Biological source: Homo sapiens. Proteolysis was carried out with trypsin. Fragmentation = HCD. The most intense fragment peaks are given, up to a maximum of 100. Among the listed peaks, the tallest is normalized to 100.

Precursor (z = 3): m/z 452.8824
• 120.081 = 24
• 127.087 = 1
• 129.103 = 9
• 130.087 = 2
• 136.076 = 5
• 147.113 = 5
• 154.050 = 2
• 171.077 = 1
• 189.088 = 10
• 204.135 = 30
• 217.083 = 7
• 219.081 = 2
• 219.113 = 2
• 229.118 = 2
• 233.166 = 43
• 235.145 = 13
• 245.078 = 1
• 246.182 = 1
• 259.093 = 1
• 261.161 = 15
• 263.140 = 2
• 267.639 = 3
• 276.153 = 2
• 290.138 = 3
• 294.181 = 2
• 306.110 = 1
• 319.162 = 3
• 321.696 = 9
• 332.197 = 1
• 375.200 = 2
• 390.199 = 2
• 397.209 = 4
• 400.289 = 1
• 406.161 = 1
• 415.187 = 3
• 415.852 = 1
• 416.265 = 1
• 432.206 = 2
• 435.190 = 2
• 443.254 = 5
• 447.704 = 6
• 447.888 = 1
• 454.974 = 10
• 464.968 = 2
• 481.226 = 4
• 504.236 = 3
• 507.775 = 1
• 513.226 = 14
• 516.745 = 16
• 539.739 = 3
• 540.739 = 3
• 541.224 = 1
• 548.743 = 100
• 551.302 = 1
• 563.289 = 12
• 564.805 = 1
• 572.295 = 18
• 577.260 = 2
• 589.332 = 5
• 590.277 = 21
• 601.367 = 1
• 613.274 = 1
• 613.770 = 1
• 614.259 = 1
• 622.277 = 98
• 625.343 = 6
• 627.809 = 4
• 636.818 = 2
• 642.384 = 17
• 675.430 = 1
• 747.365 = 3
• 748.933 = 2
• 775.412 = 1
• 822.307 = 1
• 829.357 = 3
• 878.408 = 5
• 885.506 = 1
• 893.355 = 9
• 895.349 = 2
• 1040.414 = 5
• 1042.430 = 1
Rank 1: IFAM[+15.9949]MDKNADGK, probability 50% or IFAMM[+15.9949]DKNADGK, probability 45%
The site of the modification is ambiguous.
Organism: Homo sapiens
Ions assigned (best match):
imm F	120.08
y1-H2O	129.10
y1-NH3	130.09
y1	147.11
y2	204.14
internal-AM[+15.9949]	219.08
internal-FA	219.11
a2	233.17
b2	261.16
y3	319.16
b3	332.20
y4	390.20
y11^3	415.19
y9-CH4SO^2	481.23
y9^2	513.23
y10-CH4SO^2	516.75
y10-H2O^2	539.74
y10^2	548.74
b10^2	577.26
y11-CH4SO^2	590.28
y11-H2O^2	613.27
y11-NH3^2	613.77
y11^2	622.28
y7	747.37
y8	878.41